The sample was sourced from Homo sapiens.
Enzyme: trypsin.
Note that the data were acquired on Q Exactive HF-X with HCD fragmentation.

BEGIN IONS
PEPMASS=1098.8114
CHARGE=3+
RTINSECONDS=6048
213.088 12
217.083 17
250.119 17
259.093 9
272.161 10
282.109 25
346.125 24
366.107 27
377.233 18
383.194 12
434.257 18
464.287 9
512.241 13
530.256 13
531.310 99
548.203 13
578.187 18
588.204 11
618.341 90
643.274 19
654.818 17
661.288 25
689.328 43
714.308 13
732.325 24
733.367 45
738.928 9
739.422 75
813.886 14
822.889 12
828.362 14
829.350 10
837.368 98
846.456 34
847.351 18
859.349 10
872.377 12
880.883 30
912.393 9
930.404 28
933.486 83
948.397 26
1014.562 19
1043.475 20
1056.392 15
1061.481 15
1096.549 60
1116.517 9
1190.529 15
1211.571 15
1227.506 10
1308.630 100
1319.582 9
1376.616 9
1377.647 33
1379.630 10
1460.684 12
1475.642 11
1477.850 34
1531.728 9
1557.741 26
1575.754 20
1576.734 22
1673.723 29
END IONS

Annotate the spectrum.
377.233 [y3 +PEK[Label:2H(4)]]; 434.257 [y4 +G]; 531.310 [y5 +P]; 618.341 [y6 +S]; 733.367 [y7 +D]; 846.456 [y8 +L]; 933.486 [y9 +S]; 1096.549 [y10 +Y]; 1211.571 [y11 +D]; 1308.630 [y12 +P]; 654.818 [y12++]; 1475.642 [y13 +S[Phospho]]; 1673.723 [y15 +PT]; 837.368 [y15++]; 880.883 [y16++ +S]; 272.161 [b3 +ALS]; 661.288 [b6 +EEM]; 732.325 [b7 +A]; 847.351 [b8 +D]; 948.397 [b9 +T]; 1061.481 [b10 +L]; 1190.529 [b11 +E]; 1319.582 [b12 +E]; 1377.647 [y13-H3PO4]; 689.328 [y13-H3PO4++]; 1575.754 [y15-H3PO4]; 828.362 [y15-H2O++]; 872.377 [y16-NH3++]; 383.194 [b4-H2O]; 512.241 [b5-H2O]; 643.274 [b6-H2O]; 714.308 [b7-H2O]; 829.350 [b8-H2O]; 1043.475 [b10-H2O]; 213.088 [PD internal]; 217.083 [SE internal]; 259.093 [EE internal]; 346.125 [SEE internal]; 366.107 [PTS[Phospho] internal]; 578.187 [PTS[Phospho]PD internal]

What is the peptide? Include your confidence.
{"ALSEEMADTLEEGSASPTS[Phospho]PDYSLDSPGPEK[Label:2H(4)]": "99%"}